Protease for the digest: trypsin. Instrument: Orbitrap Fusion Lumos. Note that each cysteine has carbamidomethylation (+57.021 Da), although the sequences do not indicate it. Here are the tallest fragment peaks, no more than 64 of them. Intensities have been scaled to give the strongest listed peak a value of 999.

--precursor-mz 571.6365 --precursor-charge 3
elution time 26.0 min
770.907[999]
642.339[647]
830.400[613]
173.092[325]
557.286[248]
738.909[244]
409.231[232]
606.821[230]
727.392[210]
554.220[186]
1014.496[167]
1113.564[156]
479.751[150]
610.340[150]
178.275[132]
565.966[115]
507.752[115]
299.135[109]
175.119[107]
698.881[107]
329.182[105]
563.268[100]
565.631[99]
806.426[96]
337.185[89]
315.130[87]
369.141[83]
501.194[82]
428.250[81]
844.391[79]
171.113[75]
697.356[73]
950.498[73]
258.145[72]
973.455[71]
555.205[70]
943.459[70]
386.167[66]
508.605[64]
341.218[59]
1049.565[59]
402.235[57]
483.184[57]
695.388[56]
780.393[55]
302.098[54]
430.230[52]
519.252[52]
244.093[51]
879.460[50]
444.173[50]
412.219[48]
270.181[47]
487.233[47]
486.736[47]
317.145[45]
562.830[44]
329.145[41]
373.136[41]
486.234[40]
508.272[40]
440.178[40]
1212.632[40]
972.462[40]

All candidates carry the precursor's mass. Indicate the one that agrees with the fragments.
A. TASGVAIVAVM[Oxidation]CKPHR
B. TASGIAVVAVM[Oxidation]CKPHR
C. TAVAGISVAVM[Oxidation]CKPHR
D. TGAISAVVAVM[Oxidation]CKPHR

B = TASGIAVVAVM[Oxidation]CKPHR. Compare the matched b and y ions: 15 for A, 19 for B, 12 for C and 14 for D.

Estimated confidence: 99%
Fragment ions: {"y1 +R": 175.119, "y3 +PH": 409.231, "y5 +CK": 697.356, "y6 +M[Oxidation]": 844.391, "y7 +V": 943.459, "y8 +A": 1014.496, "y8^2+": 507.752, "y9 +V": 1113.564, "y9^2+": 557.286, "y10 +V": 1212.632, "y10^2+": 606.821, "y11^2+ +A": 642.339, "y12^2+ +I": 698.881, "y13^2+ +G": 727.392, "y14^2+ +S": 770.907, "y15^2+ +A": 806.426, "b2 +TA": 173.092, "b4 +SG": 317.145, "b5 +I": 430.230, "y6-64": 780.393, "y7-64": 879.460, "y8-64": 950.498, "y9-64": 1049.565, "y11-64^2+": 610.340, "y13-64^2+": 695.388, "y14-64^2+": 738.909, "b4-18": 299.135, "b5-18": 412.219, "a5": 402.235, "p-18^3+": 565.631, "GI internal": 171.113, "SGI internal": 258.145, "AVV internal": 270.181, "ASGI internal": 329.182, "GIAV internal": 341.218, "p-18^3+ M+1": 565.966}